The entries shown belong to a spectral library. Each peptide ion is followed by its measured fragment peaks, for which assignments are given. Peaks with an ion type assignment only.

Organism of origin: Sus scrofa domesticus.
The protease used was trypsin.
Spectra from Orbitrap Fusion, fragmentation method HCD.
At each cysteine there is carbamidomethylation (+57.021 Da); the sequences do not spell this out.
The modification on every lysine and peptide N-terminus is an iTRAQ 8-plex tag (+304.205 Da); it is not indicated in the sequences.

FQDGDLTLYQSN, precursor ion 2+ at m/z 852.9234
BEGIN PEAKS
133.061; 383 "y1"
136.076; 999 "immonium Y"
198.088; 104 "int. QS-18"
203.067; 207 "y2-17"
216.098; 101 "int. QS"
220.093; 235 "y2"
292.130; 318 "int. YQ"
330.141; 258 "y3-18"
331.123; 73 "y3-17"
348.150; 61 "y3"
424.282; 94 "a1"
452.276; 422 "b1"
580.337; 245 "b2"
695.363; 381 "b3"
752.384; 94 "b4"
867.411; 921 "b5"
980.496; 327 "b6"
1063.533; 643 "b7-18"
1081.543; 370 "b7"
1176.619; 115 "b8-18"
1194.628; 175 "b8"
END PEAKS
Match confidence: 99%

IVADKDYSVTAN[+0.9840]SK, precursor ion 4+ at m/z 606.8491
BEGIN PEAKS
136.076; 361 "immonium Y"
418.293; 853 "b1"
451.314; 999 "y1"
517.362; 275 "b2"
538.347; 390 "y2"
568.368; 195 "b5^2+"
625.878; 694 "b6^2+"
653.372; 450 "y3"
707.410; 175 "b7^2+"
724.411; 229 "y4"
741.921; 366 "b8-18^2+"
END PEAKS
Match confidence: 99%